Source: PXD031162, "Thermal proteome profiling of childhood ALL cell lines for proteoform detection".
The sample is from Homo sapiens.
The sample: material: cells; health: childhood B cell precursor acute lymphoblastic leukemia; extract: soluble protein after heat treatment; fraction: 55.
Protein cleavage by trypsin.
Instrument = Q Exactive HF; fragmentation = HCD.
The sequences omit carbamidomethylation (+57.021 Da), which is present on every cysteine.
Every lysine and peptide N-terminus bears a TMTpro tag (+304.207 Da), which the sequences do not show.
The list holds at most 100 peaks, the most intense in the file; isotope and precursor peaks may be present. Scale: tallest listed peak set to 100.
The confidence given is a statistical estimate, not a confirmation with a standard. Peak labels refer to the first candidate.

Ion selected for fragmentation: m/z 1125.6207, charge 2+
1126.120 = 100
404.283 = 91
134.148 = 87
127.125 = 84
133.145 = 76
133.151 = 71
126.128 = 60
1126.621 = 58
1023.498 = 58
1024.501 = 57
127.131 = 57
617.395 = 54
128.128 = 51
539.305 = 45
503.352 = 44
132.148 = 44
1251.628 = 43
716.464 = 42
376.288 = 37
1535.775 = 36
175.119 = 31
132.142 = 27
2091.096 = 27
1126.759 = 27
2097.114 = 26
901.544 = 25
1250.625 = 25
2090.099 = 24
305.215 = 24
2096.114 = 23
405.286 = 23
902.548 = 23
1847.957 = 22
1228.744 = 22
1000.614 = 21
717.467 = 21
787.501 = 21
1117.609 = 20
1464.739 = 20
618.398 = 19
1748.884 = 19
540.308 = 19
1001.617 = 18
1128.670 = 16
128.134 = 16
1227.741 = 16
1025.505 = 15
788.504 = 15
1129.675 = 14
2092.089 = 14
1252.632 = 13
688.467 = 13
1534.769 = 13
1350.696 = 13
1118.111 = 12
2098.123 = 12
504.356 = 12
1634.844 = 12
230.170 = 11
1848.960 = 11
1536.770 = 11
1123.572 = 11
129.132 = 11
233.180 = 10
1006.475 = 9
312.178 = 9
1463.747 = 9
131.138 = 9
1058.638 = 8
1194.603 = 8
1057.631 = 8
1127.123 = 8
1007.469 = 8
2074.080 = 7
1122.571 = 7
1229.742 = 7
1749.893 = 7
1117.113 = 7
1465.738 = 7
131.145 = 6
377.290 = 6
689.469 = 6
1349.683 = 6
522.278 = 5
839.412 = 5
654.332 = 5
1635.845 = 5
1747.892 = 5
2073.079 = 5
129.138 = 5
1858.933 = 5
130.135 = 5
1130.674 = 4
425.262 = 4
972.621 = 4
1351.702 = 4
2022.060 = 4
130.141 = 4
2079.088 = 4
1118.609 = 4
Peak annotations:
ion	m/z
y1 +R	175.12
y2 +H	312.18
y3 +I	425.26
y4 +N	539.31
y5 +D	654.33
y7 +GQ	839.41
y9 +PS	1023.50
y10 +V	1122.57
y12 +GA	1250.63
y13 +V	1349.68
y14 +N	1463.75
y15 +A	1534.77
y17 +NV	1747.89
b1 +V	404.28
b2 +V	503.35
b3 +N	617.40
b4 +V	716.46
b5 +A	787.50
b6 +N	901.54
b7 +V	1000.61
b8 +G	1057.63
b9 +A	1128.67
b10 +V	1227.74
y4-NH3	522.28
y9-NH3	1006.48
a1	376.29
a4	688.47
a7	972.62
prec-NH3²⁺	1117.11
intact tag	305.22
reporter	126.13
reporter	127.13
reporter	127.13
reporter	128.13
reporter	128.13
reporter	129.13
reporter	129.14
reporter	130.14
reporter	130.14
reporter	131.14
reporter	131.15
reporter	132.14
reporter	132.15
reporter	133.15
reporter	133.15
reporter	134.15
a1+i	377.29
b1+i	405.29
b2+i	504.36
y4+i	540.31
b3+i	618.40
a4+i	689.47
b4+i	717.47
b5+i	788.50
b6+i	902.55
b7+i	1001.62
y9-NH3+i	1007.47
y9+i	1024.50
y9+2i	1025.51
b8+i	1058.64
b9+i	1129.68
b9+2i	1130.67
b10+i	1228.74
b10+2i	1229.74
Candidates, best first:
  VVNVANVGAVPSGQDNIHR 99%
Modified residues: only the fixed ones
Matched intensity: 71%
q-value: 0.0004
Protein match: AP-3 complex subunit beta-1 (AP3B1, O00203)
Position in protein: 1026-1044
Measured neutral mass: 2249.227 Da